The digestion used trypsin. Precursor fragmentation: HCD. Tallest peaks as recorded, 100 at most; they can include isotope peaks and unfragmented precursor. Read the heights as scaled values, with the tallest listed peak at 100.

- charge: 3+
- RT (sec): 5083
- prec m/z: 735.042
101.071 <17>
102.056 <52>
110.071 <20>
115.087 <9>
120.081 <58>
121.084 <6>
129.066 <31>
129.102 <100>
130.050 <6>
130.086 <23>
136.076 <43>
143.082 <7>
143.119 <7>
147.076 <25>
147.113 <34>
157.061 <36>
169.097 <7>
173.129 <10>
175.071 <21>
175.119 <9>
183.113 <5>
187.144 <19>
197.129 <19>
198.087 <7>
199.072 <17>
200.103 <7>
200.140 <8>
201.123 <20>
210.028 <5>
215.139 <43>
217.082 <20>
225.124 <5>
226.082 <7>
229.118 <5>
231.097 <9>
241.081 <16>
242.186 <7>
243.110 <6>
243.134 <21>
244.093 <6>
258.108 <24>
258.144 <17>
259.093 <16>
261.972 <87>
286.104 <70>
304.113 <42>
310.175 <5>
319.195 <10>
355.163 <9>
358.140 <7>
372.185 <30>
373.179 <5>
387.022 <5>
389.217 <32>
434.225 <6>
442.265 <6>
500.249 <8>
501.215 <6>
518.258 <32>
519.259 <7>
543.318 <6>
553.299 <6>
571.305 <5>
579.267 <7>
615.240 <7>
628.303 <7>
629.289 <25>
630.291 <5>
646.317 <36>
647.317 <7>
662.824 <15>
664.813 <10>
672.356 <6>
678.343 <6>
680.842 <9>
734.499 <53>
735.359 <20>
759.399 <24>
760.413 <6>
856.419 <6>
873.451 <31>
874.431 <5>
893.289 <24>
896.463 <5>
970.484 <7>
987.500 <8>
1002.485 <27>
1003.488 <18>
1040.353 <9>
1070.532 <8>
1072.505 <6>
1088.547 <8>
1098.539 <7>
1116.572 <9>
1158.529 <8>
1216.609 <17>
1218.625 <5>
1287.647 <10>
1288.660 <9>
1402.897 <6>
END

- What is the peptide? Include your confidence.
  * SSEIEELKATIENLQENQK (secure, 99%)

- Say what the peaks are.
  - y_1, 147.113
- y_3, 389.217
- y_4, 518.258
- y_5, 646.317
- y_6, 759.399
- y_7, 873.451
- y_8, 1002.485
- y_10, 1216.609
- y_11, 1287.647
- b_2, 175.071
- b_3, 304.113
- b_9, 987.500
- b_10, 1088.547
- y_1-18, 129.102
- y_1-17, 130.086
- y_2-17, 258.144
- y_3-17, 372.185
- y_4-18, 500.249
- y_5-18, 628.303
- y_5-17, 629.289
- y_7-17, 856.419
- y_9-17, 1098.539
- b_2-18, 157.061
- b_3-18, 286.104
- b_10-18, 1070.532
- a_2, 147.076
- int(ELKA), 442.265
- imm Q, 101.071
- imm E, 102.056
- y_4 isotope, 519.259
- y_5-17 isotope, 630.291
- y_5 isotope, 647.317
- y_8 isotope, 1003.488
- y_11 isotope, 1288.660

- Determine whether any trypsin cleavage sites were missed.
  After K8; 1 in total.

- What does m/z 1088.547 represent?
  The ion b_10 gives the peak at m/z 1088.547; it corresponds to the first 10 residues (SSEIEELKAT), charge 1+.